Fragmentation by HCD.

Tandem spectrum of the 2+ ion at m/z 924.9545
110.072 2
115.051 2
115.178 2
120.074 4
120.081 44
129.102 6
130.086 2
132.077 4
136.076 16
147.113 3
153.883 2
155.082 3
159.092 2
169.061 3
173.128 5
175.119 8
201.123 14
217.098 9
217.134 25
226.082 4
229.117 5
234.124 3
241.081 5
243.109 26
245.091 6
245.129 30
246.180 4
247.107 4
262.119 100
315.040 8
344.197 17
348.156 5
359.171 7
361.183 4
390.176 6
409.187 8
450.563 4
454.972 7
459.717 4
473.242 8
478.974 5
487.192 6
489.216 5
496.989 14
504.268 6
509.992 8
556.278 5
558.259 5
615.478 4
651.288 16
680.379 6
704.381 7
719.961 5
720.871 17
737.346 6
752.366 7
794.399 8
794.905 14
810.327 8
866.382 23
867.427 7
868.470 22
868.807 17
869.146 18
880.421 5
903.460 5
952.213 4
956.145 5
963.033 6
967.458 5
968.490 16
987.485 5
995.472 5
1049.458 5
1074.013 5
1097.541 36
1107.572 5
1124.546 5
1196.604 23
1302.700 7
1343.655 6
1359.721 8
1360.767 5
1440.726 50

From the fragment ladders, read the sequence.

The precursor has m/z 924.9545 and charge 2+, which gives a neutral mass of 1847.894 Da.

Beginning at water plus a proton (19.018), read the y ions from the C-terminus:
y1 147.113: +128.095 = K
y2 246.180: +99.067 = V
y4 504.268: +258.088 = possibly E + E
y6 704.381: +200.113 = possibly L/I + S, or T + V
y8 968.490: +264.109 = possibly T + Y
y9 1097.541: +129.051 = E
y10 1196.604: +99.063 = V
y11 1343.655: +147.051 = F
y12 1440.726: +97.071 = P
Last y -> MH+ (whole peptide): 408.18 = unidentified residues

For the b series, read from the N-terminus and start from a proton (1.007):
b2 262.119: +261.112 = possibly F + N
b3 409.187: +147.068 = F
b ion 752.366: +343.179 = unidentified residues

From these steps alone: (261.112 Da)FPFVE(264.109 Da)(200.113 Da)(258.088 Da)VK.

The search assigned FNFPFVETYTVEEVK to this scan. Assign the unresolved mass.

The gap of 261.112 is FN, calculated 261.111.
The gap of 264.109 is TY, calculated 264.111.
The gap of 200.113 is TV, calculated 200.116.
The gap of 258.088 is EE, calculated 258.085.
Whole peptide: calculated 1847.898 Da, measured 1847.894.

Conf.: 0.99
Fragment annotation: 120.081 = immonium F; 129.102 = y1-H2O; 130.086 = y1-NH3; 136.076 = immonium Y; 147.113 = y1; 173.128 = internal TV-CO; 201.123 = internal TV; 217.134 = internal FP-CO; 229.117 = internal VE; 234.124 = a2; 245.091 = b2-NH3; 245.129 = internal FP; 246.180 = y2; 262.119 = b2; 344.197 = internal PFV; 359.171 = internal NFP; 409.187 = b3; 473.242 = internal PFVE; 489.216 = b4-NH3; 504.268 = y4; 704.381 = y6; 720.871 = y12++; 737.346 = internal PFVETY; 752.366 = b6; 794.399 = y13++; 794.905 = y13++ M+1; 968.490 = y8; 1097.541 = y9; 1196.604 = y10; 1343.655 = y11; 1440.726 = y12